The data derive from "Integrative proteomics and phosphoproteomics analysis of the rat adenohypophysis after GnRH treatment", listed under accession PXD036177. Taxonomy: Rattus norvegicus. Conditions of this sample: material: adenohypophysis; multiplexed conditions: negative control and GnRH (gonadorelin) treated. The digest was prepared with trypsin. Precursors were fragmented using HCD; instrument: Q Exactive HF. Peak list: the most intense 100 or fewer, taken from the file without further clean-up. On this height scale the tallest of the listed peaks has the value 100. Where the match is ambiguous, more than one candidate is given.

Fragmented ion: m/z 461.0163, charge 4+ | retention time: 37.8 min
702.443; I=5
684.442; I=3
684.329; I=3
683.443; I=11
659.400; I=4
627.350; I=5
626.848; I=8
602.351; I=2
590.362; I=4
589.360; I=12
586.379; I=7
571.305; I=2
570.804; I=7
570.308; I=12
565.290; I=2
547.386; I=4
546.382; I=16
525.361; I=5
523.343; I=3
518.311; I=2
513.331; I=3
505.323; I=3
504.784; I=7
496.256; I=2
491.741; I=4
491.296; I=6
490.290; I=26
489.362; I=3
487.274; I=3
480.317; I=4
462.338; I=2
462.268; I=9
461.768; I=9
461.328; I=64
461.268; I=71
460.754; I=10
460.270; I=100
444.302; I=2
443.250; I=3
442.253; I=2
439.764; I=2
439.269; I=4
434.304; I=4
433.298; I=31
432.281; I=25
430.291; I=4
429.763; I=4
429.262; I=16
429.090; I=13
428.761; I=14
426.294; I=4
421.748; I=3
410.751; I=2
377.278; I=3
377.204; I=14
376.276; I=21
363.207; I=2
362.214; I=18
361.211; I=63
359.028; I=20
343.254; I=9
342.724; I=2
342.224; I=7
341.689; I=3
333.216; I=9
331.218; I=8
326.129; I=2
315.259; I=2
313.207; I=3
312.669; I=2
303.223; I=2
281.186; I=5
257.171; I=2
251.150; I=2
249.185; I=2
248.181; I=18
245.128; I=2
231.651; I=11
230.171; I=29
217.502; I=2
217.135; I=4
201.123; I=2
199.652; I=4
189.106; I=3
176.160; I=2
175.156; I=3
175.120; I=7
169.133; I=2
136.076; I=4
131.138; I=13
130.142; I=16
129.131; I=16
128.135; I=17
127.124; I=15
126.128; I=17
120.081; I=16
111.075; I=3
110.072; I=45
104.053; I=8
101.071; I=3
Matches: {"[TMT6plex]-M[Oxidation]IVIMMGHHLGK[TMT6plex]": "high"}
Modifications: a TMT 6/10/11-plex tag on the N-terminus, oxidation on M1 and a TMT 6/10/11-plex tag on K12 | Elemental formula: C76[13C]8H143N19[15N]2O18S3 | Monoisotopic mass: 1840.0291 Da | Backbone bonds with an ion: 11 of 11 | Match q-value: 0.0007 | Observed mass: 1840.036 Da
Peak identities: 376.276 y1, 433.298 y2, 546.382 y3, 683.443 y4, 342.224 y4^2, 410.751 y5^2, 439.269 y6^2, 504.784 y7^2, 570.308 y8^2, 626.848 y9^2, 377.204 b1, 490.290 b2, 589.360 b3, 702.443 b4, 426.294 b2-64, 525.361 b3-64, 326.129 int(MGH), 104.053 immonium M, 110.072 immonium H, 230.171 cleaved tag, 126.128 reporter, 127.124 reporter, 128.135 reporter, 129.131 reporter, 130.142 reporter, 131.138 reporter, 111.075 immonium H isotope, 342.724 y4^2 isotope, 377.278 y1 isotope, 434.304 y2 isotope, 491.296 b2 isotope, 547.386 y3 isotope, 590.362 b3 isotope, 627.350 y9^2 isotope, 684.442 y4 isotope